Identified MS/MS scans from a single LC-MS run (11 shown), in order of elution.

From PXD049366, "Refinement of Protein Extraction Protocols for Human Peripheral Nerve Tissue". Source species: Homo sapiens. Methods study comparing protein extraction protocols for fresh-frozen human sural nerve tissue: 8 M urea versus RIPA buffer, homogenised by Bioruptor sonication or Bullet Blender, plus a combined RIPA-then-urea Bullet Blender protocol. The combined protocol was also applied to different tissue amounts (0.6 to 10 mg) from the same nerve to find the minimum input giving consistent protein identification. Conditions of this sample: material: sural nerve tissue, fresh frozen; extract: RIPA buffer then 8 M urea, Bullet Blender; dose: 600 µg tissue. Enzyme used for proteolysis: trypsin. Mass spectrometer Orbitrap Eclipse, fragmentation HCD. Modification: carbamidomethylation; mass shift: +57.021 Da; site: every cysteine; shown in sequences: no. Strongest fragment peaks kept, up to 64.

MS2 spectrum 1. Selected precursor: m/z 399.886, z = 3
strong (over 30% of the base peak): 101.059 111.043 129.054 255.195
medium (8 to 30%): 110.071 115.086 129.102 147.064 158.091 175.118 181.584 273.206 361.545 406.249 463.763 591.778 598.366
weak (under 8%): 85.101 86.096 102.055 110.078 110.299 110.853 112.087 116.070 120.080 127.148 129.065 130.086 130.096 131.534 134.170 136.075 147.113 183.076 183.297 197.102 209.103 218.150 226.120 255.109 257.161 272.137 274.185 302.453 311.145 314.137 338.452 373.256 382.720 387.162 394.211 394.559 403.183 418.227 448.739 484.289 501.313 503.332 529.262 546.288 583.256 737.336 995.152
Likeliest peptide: DRDGRPQVVR
ID confidence: 99%
Alternative assignments: -
Marked peaks: y9 3+ at 361.545, y1 at 175.118, y5 at 598.366, y7 2+ at 406.249, y8 2+ at 463.763, y1-NH3 at 158.091, precursor-NH3 3+ at 394.211, b2-NH3 at 255.109, y4 at 501.313, b5-NH3 at 583.256, y4-NH3 at 484.289, y3 at 373.256, y2 at 274.185, b2 at 272.137, R-NH3 immonium at 112.087, b3 at 387.162, y2-NH3 at 257.161

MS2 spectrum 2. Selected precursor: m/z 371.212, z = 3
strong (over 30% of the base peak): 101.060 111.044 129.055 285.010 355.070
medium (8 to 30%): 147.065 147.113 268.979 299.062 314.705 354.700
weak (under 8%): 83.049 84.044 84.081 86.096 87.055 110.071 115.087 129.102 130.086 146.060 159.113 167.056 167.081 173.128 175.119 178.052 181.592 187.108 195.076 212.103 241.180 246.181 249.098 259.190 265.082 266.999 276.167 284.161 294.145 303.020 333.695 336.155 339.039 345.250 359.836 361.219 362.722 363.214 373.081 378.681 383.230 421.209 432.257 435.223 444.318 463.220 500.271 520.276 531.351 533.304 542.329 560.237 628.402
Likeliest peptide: IQHTVTASVR
ID confidence: 90%
Alternative assignments: -
Marked peaks: L/I immonium at 86.096, H immonium at 110.071, y5 at 533.304, y4 at 432.257, y3 at 361.219, b3-NH3 2+ at 181.592, y1 at 175.119, Q-NH3 immonium at 84.044
Likely co-fragmented peptide: NPSVVVK (2+, m/z 371.73): y1 at 147.113, b2 at 212.103, y2 at 246.181, y3 at 345.250, y4 at 444.318, y5 at 531.351, y6 at 628.402

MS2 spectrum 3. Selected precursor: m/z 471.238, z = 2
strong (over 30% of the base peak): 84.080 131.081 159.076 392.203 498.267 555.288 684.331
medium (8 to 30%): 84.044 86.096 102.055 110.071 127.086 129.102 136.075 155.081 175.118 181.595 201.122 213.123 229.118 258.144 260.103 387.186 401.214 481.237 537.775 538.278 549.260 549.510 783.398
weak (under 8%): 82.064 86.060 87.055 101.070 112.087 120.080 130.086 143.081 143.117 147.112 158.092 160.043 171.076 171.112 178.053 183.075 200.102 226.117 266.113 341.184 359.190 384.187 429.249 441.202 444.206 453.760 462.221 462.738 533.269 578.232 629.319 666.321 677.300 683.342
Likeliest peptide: SAVEGPPER
ID confidence: 99%
Alternative assignments: -
Marked peaks: y5 at 555.288, y6 at 684.331, a2 at 131.081, y4 at 498.267, y7 2+ at 392.203, b2 at 159.076, y1 at 175.118, b3 at 258.144, int. GP-CO at 127.086, y7 at 783.398, int. VE at 229.118, b4 at 387.186, E-H2O immonium at 84.044, int. VE-CO at 201.122, y3 at 401.214, y4-NH3 at 481.237, E immonium at 102.055, int. GP at 155.081, int. AV-CO at 143.117, y6-H2O at 666.321, b5 at 444.206, R-NH3 immonium at 112.087, y1-NH3 at 158.092, a4 at 359.190, int. AV at 171.112, y3-NH3 at 384.187

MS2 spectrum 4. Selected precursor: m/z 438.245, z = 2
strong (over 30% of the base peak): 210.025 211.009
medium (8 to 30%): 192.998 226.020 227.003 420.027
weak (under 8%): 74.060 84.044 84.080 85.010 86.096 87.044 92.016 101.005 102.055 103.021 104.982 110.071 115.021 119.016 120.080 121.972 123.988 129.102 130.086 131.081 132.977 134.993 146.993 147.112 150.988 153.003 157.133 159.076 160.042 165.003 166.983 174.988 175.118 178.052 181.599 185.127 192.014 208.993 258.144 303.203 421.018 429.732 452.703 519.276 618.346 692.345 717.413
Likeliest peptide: TGVVTDGVK
ID confidence: 90%
Alternative assignments: -
Marked peaks: y1-H2O at 129.102, y6 at 618.346, K-NH3 immonium at 84.080, y5 at 519.276, b2 at 159.076, y1 at 147.112, a1 at 74.060, b3 at 258.144, y1-NH3 at 130.086, precursor-NH3 2+ at 429.732, y3 at 303.203, y7 at 717.413, a2 at 131.081

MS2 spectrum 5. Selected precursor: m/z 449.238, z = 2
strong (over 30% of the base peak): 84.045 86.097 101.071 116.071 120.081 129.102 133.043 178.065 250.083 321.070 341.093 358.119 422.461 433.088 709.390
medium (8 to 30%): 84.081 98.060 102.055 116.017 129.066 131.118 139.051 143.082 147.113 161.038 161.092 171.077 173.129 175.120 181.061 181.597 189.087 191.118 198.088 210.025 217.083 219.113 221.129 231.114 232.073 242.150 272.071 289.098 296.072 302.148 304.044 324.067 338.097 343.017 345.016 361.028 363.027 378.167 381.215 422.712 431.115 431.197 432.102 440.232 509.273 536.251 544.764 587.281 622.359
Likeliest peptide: STSIQSFK
ID confidence: 99%
Alternative assignments: -
Marked peaks: L/I immonium at 86.097, F immonium at 120.081, Q-NH3 immonium at 84.045, y6 at 709.390, Q immonium at 101.071, y1-H2O at 129.102, precursor-H2O 2+ at 440.232, K-NH3 immonium at 84.081, b2 at 189.087, a2 at 161.092, y1 at 147.113, y4 at 509.273, b2-H2O at 171.077, y3 at 381.215, y5 at 622.359

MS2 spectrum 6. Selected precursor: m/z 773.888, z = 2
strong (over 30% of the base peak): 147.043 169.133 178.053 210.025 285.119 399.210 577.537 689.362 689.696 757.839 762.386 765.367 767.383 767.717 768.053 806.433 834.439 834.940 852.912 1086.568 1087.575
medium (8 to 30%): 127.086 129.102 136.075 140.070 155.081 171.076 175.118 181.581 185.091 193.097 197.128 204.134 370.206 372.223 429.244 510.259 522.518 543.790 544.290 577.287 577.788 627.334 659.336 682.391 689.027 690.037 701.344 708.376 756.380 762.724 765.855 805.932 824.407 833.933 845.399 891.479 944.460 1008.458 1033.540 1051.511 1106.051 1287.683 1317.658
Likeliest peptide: QTPVLYAM(+15.99)LDHSR
ID confidence: 90%
Alternative assignments: -
Marked peaks: y3 at 399.210, y11 2+ at 659.336, y8-CH4SO at 944.460, y8 at 1008.458, Y immonium at 136.075, b9 at 1033.540, y12-NH3 2+ at 701.344, y1 at 175.118, y11-CH4SO 2+ at 627.334, y7 at 845.399, y11 at 1317.658

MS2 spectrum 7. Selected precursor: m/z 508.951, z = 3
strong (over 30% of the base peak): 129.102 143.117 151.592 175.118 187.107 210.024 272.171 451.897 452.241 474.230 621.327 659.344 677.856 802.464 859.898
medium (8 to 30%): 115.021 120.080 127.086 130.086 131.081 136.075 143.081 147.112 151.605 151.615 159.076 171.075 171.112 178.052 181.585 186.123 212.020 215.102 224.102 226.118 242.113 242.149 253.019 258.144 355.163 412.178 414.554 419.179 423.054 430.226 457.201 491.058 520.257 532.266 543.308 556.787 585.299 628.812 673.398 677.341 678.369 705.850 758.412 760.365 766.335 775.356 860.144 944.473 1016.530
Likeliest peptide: GILPQEVDKEIQR
ID confidence: 90%
Alternative assignments: -
Marked peaks: y10 2+ at 621.327, a2 at 143.117, y1 at 175.118, y10 3+ at 414.554, y8 at 1016.530, b2 at 171.112, y5 at 673.398

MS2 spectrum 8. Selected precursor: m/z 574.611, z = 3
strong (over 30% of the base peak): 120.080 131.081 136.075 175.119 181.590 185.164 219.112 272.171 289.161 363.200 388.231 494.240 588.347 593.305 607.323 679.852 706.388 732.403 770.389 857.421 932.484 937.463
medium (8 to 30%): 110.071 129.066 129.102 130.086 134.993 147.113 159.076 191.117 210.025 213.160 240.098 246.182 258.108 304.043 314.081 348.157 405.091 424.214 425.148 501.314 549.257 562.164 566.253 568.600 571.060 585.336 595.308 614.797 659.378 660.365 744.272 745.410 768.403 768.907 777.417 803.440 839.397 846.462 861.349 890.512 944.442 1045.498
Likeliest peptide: SAYGGLQTSSYLMSTR
ID confidence: 99%
Alternative assignments: -
Marked peaks: Y immonium at 136.075, y4 at 494.240, y1 at 175.119, y5 at 607.323, y7 at 857.421, y3 at 363.200, a2 at 131.081, y6 at 770.389, b2 at 159.076, y8 at 944.442, b6 at 549.257, precursor-H2O 3+ at 568.600, y9 at 1045.498, y7-H2O at 839.397

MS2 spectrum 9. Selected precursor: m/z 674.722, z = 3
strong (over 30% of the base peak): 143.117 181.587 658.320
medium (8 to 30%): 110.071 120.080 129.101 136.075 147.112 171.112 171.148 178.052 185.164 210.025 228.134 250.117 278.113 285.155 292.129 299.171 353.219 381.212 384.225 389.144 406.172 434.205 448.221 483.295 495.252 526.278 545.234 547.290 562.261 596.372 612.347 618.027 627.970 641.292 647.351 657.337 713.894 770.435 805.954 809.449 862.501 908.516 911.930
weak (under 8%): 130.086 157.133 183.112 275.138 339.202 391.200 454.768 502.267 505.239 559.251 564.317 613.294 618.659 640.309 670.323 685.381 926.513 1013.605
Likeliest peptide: AVQLAIGVQAVHYNGVLAAK
ID confidence: 90%
Alternative assignments: -
Marked peaks: a2 at 143.117, int. GVQ at 285.155, Y immonium at 136.075, b2 at 171.112, y17 2+ at 862.501, y14 2+ at 713.894, y15 2+ at 770.435, y1-H2O at 129.101, b3 at 299.171, int. NGVL at 384.225, y16 2+ at 805.954, y1 at 147.112, H immonium at 110.071, b6 at 596.372, int. YNGV at 434.205, b5 at 483.295, y1-NH3 at 130.086, y18 2+ at 926.513, y13 2+ at 685.381

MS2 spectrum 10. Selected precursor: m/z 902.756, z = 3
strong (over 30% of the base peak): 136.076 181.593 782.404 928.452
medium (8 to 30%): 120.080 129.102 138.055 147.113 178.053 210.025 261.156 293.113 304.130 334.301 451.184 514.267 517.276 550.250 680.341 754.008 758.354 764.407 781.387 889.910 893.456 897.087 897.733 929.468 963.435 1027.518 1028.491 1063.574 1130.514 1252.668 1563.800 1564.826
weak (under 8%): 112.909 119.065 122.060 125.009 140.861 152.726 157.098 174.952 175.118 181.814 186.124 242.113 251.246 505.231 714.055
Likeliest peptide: GTYEVGLEDNIGSNTEVFTYNAANK
ID confidence: 90%
Alternative assignments: -
Marked peaks: y8 at 928.452, Y immonium at 136.076, precursor-NH3 3+ at 897.087, y7 at 781.387, F immonium at 120.080, y2 at 261.156, y14 2+ at 758.354, y5 at 517.276, y9 at 1027.518, y6 at 680.341, y1-H2O at 129.102, b3-H2O at 304.130, b5 at 550.250, y1 at 147.113, y9 2+ at 514.267, b4 at 451.184

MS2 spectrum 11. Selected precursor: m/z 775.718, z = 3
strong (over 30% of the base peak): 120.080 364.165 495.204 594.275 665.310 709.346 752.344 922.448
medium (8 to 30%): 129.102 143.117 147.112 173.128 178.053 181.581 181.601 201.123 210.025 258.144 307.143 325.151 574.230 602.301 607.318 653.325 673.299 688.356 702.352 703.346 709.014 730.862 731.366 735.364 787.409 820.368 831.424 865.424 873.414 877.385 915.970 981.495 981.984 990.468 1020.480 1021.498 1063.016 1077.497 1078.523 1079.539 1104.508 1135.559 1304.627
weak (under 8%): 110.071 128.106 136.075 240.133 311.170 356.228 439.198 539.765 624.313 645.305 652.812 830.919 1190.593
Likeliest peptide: VTPGSTCAVFGLGGVGLSAVMGCK
ID confidence: 98%
Alternative assignments: -
Marked peaks: y9 at 922.448, y7 at 752.344, y3 at 364.165, y4 at 495.204, y22 3+ isotope at 709.346, F immonium at 120.080, y5 at 594.275, y6 at 665.310, y12 at 1135.559, b2 at 201.123, y8 at 865.424, a2 at 173.128, y2 at 307.143, b9 at 873.414, y22 3+ at 709.014, y22 2+ at 1063.016, b14 at 1304.627, b11 at 1077.497, y1-H2O at 129.102, y1 at 147.112, int. PGSTCA at 574.230, b10 at 1020.480, int. GLS at 258.144, int. GLS-H2O at 240.133, b12 at 1190.593